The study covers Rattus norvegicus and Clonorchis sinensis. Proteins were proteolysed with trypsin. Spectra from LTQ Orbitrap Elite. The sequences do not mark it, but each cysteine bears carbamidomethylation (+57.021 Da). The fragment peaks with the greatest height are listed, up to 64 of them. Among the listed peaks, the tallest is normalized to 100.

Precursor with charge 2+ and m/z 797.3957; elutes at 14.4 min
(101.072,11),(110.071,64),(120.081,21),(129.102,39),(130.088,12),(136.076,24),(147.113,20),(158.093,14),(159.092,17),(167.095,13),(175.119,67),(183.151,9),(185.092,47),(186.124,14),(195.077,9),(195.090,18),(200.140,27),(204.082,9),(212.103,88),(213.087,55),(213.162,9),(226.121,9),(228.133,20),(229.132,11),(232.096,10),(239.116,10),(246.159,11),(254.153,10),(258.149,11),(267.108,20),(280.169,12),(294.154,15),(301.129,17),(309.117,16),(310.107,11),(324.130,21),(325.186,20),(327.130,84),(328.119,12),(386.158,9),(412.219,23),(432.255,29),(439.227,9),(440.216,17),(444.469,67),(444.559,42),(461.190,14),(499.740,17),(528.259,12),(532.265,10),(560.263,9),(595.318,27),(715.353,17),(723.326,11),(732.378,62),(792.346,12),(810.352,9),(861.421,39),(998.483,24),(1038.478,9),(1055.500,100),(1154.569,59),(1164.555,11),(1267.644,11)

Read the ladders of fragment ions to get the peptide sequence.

Precursor record: m/z 797.3957 | charge 2+ | neutral mass 1592.777 Da.

y series, C-terminal end first, starting from the mass of water plus a proton (19.018):
y1 175.119: +156.101 = R
y2 246.159: +71.040 = A
y 432.255: +186.096 = a gap that may be W, or S + V (this step gives no order)
y 595.318: +163.063 = Y
y 732.378: +137.060 = H
y 861.421: +129.043 = E
y 998.483: +137.062 = H
y 1055.500: +57.017 = G
y 1154.569: +99.069 = V
y 1267.644: +113.075 = L/I
Between the last y ion and the whole peptide (MH+): 326.14 = a mass that would fit Y + Y

Here is the b series, read from the N-terminus and starting from a proton (1.007):
b2 213.087: +212.080 = a gap that may be D + P (this step gives no order)
b3 327.130: +114.043 = N
b4 440.216: +113.086 = L/I

Putting the steps together: <212.080>NLVGHEHY<186.096>AR. This is not a full sequence. L is written for L/I.

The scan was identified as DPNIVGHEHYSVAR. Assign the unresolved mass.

DP weighs 212.080, for the gap of 212.080.
SV weighs 186.100, for the gap of 186.096.
Peptide mass: 1592.770 Da (calculated).

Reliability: 0.99
Ion assignments: 175.119 y1, 246.159 y2, 432.255 y4, 595.318 y5, 732.378 y6, 861.421 y7, 998.483 y8, 499.740 y8^2, 1055.500 y9, 528.259 y9^2, 1154.569 y10, 1267.644 y11, 213.087 b2, 327.130 b3, 440.216 b4, 158.093 y1-17, 229.132 y2-17, 1038.478 y9-17, 195.077 b2-18, 309.117 b3-18, 310.107 b3-17, 715.353 b7-18, 185.092 a2, 412.219 a4, 200.140 int(NI-28), 212.103 int(PN), 228.133 int(NI), 267.108 int(HE), 294.154 int(VGH), 301.129 int(HY), 324.130 int(GHE), 325.186 int(PNI), 461.190 int(GHEH), 110.071 imm. H, 136.076 imm. Y